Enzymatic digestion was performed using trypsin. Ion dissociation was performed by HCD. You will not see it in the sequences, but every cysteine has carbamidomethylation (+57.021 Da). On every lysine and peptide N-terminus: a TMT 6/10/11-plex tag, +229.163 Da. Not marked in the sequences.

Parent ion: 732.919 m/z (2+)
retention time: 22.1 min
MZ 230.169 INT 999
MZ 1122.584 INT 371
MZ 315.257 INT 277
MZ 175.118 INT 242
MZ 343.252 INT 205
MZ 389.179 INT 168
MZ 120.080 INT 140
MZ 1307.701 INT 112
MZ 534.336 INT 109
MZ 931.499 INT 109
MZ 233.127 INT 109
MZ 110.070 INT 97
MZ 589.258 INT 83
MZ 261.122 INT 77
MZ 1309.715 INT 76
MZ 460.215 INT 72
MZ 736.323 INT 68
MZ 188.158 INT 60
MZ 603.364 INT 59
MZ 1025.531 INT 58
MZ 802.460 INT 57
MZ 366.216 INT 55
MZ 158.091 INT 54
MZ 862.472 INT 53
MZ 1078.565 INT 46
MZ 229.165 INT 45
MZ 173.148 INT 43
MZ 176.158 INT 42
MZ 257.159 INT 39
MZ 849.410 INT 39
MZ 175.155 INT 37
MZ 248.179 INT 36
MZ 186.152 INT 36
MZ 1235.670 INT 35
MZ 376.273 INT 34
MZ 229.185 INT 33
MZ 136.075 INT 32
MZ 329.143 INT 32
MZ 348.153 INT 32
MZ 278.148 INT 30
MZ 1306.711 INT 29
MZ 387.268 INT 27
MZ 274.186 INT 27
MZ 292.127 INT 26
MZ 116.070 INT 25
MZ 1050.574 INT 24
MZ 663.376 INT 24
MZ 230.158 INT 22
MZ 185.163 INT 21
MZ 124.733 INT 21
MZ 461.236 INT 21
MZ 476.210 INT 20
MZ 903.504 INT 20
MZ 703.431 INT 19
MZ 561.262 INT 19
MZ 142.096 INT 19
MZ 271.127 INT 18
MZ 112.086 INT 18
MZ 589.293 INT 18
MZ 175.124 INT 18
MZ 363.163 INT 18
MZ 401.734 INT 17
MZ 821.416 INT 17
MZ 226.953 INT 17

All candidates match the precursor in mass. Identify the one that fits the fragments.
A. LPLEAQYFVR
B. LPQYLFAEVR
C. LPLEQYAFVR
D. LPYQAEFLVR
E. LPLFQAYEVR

Candidate D, LPYQAEFLVR. The counts of b and y ions that match are 5 for A, 5 for B, 5 for C, 13 for D and 5 for E.

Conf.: firm, 99%
What each peak is:
230.17 → whole tag
1122.58 → y9
315.26 → a1
175.12 → y1
343.25 → b1
389.18 → internal PYQ
120.08 → imm. F
534.34 → y4
931.50 → b6
233.13 → internal PY-CO
589.26 → internal PYQAE
261.12 → internal PY
460.22 → internal PYQA
736.32 → internal PYQAEF
603.36 → b3
1025.53 → y8
802.46 → b5
158.09 → y1-NH3
862.47 → y7
1078.57 → b7
257.16 → y2-NH3
136.08 → imm. Y
329.14 → internal QAE
348.15 → internal AEF
387.27 → y3
274.19 → y2
292.13 → internal YQ
1050.57 → a7
663.38 → y5
461.24 → internal AEFL
476.21 → internal QAEF
903.50 → a6
112.09 → imm. R-NH3
363.16 → internal YQA